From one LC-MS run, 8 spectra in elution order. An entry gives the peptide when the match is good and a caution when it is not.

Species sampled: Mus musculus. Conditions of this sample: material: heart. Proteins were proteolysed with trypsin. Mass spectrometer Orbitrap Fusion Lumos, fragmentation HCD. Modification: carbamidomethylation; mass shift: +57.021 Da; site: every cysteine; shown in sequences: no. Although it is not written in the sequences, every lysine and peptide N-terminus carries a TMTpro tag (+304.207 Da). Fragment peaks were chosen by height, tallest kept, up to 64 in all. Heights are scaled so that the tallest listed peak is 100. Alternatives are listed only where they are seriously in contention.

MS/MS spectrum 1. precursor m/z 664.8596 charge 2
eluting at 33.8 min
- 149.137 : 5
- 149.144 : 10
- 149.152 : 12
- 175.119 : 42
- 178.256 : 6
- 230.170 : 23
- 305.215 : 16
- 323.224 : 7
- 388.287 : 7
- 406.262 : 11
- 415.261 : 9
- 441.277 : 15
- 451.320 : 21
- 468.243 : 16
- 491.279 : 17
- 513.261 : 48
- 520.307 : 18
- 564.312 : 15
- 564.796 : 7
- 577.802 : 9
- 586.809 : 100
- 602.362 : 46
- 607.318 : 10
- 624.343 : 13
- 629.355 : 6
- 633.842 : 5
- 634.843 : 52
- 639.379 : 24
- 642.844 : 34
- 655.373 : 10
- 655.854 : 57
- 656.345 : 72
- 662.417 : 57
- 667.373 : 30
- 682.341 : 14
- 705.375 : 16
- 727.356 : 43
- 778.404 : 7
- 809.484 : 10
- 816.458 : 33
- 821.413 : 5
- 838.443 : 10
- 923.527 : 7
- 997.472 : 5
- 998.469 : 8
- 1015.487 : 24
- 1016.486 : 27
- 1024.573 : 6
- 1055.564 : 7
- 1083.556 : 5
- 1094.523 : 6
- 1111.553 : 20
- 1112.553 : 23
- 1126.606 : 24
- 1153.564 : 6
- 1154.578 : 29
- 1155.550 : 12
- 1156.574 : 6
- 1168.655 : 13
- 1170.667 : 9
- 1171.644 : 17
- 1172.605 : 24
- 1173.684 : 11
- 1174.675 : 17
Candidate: ADVDAATLAR and a sodium ion in place of a proton (+21.982 Da), position not fixed by the fragments (0.40) or anything else (0.60)
Annotation:
175.12	y1
602.36	y6
816.46	y8
513.26	b2
727.36	b4
1083.56	b8
1055.56	a8
655.85	precursor-H2O++
656.35	precursor-NH3++
305.22	intact tag

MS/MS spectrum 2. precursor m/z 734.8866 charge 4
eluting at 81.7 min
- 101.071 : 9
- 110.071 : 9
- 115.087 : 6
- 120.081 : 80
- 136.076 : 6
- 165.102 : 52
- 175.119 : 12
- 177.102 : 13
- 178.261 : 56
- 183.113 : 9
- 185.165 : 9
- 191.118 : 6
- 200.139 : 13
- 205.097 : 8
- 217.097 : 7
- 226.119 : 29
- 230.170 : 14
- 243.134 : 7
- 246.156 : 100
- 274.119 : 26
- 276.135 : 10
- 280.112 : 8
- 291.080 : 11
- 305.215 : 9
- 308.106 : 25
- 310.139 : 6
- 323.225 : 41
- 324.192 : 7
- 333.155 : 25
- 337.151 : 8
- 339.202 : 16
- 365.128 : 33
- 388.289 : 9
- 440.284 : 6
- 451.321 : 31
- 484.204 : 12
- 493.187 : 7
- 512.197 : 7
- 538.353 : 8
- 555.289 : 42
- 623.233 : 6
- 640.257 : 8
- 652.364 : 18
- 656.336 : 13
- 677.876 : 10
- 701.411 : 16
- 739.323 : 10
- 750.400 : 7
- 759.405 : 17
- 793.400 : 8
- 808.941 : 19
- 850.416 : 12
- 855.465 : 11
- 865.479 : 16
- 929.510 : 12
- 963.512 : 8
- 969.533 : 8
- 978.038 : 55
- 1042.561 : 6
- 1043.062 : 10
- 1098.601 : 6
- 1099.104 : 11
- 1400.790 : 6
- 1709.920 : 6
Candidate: FCGFQVLEPQLVYSIGHTPPDAR as its M+1 isotope (0.80) or anything else (0.20)
Annotation:
175.12	y1
246.16	y2
555.29	y5
656.34	y6
793.40	y7
850.42	y8
310.14	int(PPD)
333.16	int(GFQ)
339.20	int(PQL)
365.13	int(CGF)
493.19	int(CGFQ)
101.07	Q immonium
110.07	H immonium
120.08	F immonium
136.08	Y immonium
305.22	intact tag

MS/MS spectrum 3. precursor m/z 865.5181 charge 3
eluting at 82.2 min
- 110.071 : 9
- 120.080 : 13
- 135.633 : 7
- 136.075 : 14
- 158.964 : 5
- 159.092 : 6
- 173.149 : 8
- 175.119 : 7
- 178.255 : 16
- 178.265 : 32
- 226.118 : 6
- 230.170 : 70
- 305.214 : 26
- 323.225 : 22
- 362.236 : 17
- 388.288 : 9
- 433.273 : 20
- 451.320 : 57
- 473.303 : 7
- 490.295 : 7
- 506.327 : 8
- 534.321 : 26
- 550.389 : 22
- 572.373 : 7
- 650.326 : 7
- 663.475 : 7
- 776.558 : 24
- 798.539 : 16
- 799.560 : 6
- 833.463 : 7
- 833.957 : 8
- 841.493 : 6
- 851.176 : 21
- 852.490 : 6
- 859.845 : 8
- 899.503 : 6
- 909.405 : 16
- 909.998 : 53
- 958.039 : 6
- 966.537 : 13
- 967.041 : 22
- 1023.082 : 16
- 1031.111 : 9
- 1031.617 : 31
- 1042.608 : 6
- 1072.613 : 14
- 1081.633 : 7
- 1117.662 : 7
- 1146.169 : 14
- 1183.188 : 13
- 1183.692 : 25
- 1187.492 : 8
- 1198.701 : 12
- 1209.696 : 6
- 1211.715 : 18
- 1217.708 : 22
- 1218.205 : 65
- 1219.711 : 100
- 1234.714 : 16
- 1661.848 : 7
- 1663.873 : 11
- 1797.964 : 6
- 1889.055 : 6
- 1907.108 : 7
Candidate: GATPYGGVKLEDLIVK, carrying a sodium ion in place of a proton (+21.982 Da) at an undetermined site (0.90)
Protein: Acetyl-CoA acetyltransferase, mitochondrial (Acat1, Q8QZT1)
Annotation:
451.32	y1
550.39	y2
663.48	y3
776.56	y4
1042.61	y6
1031.11	y13++
1081.63	y14++
362.24	b1
433.27	b2
534.32	b3
841.49	b11++
910.00	b12++
966.54	b13++
1023.08	b14++
1072.61	b15++
506.33	a3
859.85	precursor-NH3+++
136.08	Y immonium
305.21	intact tag
967.04	b13++ 13C

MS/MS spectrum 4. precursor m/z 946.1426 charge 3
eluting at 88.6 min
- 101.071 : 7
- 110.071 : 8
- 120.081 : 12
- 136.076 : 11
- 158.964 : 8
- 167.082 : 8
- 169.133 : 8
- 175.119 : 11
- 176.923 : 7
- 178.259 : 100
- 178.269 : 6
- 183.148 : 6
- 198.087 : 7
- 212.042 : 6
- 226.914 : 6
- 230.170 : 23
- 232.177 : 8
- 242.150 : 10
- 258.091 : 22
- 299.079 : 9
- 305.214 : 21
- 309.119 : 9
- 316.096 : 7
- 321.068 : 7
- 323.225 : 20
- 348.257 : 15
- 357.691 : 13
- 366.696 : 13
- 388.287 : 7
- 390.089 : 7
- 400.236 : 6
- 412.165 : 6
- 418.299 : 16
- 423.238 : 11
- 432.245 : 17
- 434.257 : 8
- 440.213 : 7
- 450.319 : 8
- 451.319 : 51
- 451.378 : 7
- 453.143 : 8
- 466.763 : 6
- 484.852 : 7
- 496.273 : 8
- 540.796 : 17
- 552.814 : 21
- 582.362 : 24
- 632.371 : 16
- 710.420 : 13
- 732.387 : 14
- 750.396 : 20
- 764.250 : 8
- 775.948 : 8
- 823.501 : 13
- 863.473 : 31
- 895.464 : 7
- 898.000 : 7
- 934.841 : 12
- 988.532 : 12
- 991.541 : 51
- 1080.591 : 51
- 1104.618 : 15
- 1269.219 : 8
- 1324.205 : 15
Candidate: EQSTLQLCCSMLPCLQMK as its M+1 isotope (0.99)
Cleavages seen: 10 of 17 | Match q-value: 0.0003 | Protein: Focadhesin (Focad, A2AKG8) | Order not fixed by the main ion series: Q2-T4, C8-L12, P13-C14
Annotation:
451.32	y1
582.36	y2
710.42	y3
823.50	y4
1080.59	y6
540.80	y6++
434.26	b1
750.40	b4
863.47	b5
991.54	b6
1104.62	b7
732.39	b4-H2O
101.07	Q immonium
305.21	intact tag

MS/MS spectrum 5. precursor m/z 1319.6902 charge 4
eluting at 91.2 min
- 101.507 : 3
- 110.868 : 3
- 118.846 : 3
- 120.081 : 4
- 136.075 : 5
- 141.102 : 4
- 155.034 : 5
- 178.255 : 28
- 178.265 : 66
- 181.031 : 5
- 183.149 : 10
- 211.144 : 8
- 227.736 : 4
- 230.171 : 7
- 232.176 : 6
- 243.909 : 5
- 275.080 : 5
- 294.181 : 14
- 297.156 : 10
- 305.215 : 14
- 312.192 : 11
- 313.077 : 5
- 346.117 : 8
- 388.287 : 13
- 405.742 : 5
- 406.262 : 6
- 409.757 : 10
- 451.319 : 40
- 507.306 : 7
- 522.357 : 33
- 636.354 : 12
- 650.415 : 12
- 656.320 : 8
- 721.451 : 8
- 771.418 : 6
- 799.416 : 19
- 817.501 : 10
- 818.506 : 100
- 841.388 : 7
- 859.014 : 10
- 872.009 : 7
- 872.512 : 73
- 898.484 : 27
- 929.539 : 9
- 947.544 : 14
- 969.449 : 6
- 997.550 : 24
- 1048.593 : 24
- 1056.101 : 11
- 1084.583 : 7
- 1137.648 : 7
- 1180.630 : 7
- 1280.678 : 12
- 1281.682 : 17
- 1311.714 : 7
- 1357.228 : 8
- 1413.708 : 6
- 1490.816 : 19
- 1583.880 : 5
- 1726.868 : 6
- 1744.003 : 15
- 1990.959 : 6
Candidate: TTEYVVSNLKPGVNYYFQVSAVNCAGQGEPITMTEPAQAK as its M+1 isotope (0.85) or TTEYVVSNLKPGVNYYFQVSAVN(+0.98)CAGQGEPITMTEPAQAK (0.05) or TTEYVVSNLKPGVNYYFQ(+0.98)VSAVNCAGQGEPITMTEPAQAK (0.05)
A deamidated peptide is hard to tell from a heavier isotope of the unmodified one.
Cleavages seen: 19 of 39 | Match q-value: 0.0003 | Protein: Titin (Ttn, A2ASS6) | Order not fixed by the main ion series: N8-L9, P11-N14, Y15-E29, P30-I31, T32-M33
Annotation (best match):
451.32	y1
522.36	y2
650.42	y3
721.45	y4
818.51	y5
409.76	y5++
947.54	y6
1048.59	y7
1280.68	y9
1490.82	y11
406.26	b1
507.31	b2
636.35	b3
799.42	b4
898.48	b5
997.55	b6
1084.58	b7
1311.71	b9
1744.00	b10
872.51	b10++
1056.10	b14++
929.54	y6-H2O
771.42	a4
183.15	int(PI-CO)
211.14	int(PI)
275.08	int(NC)
294.18	int(PIT-H2O)
297.16	int(PAQ)
312.19	int(PIT)
346.12	int(NCA)
120.08	F immonium
136.08	Y immonium
305.22	intact tag
1281.68	y9 13C

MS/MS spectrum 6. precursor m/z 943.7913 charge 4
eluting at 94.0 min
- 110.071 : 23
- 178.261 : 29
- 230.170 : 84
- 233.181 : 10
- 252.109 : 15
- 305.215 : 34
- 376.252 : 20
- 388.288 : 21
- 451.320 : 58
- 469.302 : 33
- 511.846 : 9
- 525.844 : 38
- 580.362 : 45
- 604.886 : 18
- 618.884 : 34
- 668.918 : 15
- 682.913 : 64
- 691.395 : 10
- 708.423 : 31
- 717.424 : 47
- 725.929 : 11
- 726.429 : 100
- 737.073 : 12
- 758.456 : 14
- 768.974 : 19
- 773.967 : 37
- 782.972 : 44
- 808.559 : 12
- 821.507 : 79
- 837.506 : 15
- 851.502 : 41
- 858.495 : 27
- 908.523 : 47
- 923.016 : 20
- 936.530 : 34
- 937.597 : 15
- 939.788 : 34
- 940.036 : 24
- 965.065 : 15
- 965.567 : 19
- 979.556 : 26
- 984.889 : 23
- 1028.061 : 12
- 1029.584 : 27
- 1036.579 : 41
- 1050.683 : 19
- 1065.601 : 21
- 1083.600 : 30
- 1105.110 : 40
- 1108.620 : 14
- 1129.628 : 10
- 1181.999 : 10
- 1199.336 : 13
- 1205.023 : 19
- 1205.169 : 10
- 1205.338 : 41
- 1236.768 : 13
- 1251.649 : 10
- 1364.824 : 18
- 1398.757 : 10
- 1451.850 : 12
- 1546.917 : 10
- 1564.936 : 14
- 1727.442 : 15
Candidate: AKTDSINILADVLPEEMPVTVLQSM(+15.99)K as its M+1 isotope (0.35) or AKTDSINILADVLPEEM(+15.99)PVTVLQSMK as its M+1 isotope (0.05) or anything else (0.60)
Same sequence; the site is what is uncertain.
Annotation (best match):
451.32	y1
376.25	b1
1451.85	b8
726.43	b8++
1564.94	b9
782.97	b9++
908.52	y5-H2O
1108.62	y7-H2O
717.42	b8-H2O++
1546.92	b9-H2O
773.97	b9-H2O++

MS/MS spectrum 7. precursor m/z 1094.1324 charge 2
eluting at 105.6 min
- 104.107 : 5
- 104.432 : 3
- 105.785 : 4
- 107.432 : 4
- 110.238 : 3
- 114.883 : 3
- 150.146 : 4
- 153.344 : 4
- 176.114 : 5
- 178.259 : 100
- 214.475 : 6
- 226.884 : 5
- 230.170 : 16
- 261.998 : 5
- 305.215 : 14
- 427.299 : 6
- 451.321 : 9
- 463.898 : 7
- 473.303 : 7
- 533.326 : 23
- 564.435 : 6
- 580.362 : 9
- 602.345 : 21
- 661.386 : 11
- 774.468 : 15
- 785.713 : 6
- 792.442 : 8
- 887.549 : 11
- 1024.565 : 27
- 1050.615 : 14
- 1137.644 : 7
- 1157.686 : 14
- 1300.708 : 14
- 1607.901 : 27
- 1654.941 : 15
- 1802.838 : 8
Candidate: LDQLIYIPLPDEK, carrying a sodium ion in place of a proton (+21.982 Da) at an undetermined site (0.90)
Protein: Transitional endoplasmic reticulum ATPase (Vcp, Q01853)
Annotation:
451.32	y1
580.36	y2
1024.57	y6
1137.64	y7
1300.71	y8
1654.94	y11
533.33	b2
661.39	b3
774.47	b4
887.55	b5
1050.62	b6
1607.90	b11
305.22	intact tag

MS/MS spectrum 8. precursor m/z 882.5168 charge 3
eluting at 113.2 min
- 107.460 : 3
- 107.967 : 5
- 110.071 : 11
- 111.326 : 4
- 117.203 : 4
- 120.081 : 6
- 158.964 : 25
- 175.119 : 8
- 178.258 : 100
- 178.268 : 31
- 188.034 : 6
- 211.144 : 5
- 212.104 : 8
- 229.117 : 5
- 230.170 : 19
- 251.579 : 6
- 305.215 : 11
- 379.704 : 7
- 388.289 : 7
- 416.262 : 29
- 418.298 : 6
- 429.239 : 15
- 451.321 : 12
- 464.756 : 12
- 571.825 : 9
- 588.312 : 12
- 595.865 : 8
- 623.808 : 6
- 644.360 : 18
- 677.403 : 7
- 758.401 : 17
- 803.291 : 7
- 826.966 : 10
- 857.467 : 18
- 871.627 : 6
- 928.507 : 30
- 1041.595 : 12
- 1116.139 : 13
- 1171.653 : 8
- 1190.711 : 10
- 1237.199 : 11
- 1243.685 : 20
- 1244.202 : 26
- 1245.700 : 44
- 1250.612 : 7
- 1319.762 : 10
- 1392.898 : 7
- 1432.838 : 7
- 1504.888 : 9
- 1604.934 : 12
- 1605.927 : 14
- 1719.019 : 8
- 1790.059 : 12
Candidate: E(-18.01)VENVAITALEGLKGDLAGR (0.45) or EVE(-18.01)NVAITALEGLKGDLAGR (0.45)
Same sequence; the site is what is uncertain.
Protein: Creatine kinase S-type, mitochondrial (Ckmt2, Q6P8J7)
Annotation (best match):
175.12	y1
416.26	y4
588.31	y6
1190.71	y9
595.87	y9++
1319.76	y10
1432.84	y11
1604.93	y13
644.36	b3
758.40	b4
857.47	b5
928.51	b6
1041.60	b7
305.22	intact tag
1605.93	y13 13C